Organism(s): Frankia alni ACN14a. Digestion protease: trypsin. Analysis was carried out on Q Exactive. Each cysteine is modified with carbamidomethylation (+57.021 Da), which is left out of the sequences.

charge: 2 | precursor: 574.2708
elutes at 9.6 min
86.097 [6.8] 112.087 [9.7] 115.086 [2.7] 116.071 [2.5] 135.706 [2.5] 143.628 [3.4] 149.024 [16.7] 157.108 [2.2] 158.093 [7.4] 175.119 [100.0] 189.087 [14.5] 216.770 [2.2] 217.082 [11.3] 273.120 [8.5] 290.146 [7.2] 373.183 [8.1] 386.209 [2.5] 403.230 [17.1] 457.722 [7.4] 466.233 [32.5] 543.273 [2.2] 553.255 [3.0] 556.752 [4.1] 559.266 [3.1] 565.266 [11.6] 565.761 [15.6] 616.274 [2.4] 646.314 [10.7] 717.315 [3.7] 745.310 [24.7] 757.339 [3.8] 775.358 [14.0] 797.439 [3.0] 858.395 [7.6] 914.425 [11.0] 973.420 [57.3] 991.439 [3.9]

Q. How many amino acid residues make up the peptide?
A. Residues: 9.

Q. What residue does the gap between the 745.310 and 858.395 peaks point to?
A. Gap 113.085: leucine or isoleucine (L/I), residue mass 113.084.

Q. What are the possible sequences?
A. SERENELDR
How sure: almost certain, 99%

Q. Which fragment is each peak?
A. 175.12 (y1); 290.15 (y2); 403.23 (y3); 646.31 (y5); 775.36 (y6); 466.23 (y7^2); 217.08 (b2); 373.18 (b3); 616.27 (b5); 745.31 (b6); 858.40 (b7); 973.42 (b8); 157.11 (y1-H2O); 158.09 (y1-NH3); 273.12 (y2-NH3); 914.43 (y7-NH3); 457.72 (y7-NH3^2); 189.09 (a2); 717.32 (a6); 565.27 (parent-H2O^2); 565.76 (parent-NH3^2); 86.10 (immonium L/I); 112.09 (immonium R-NH3)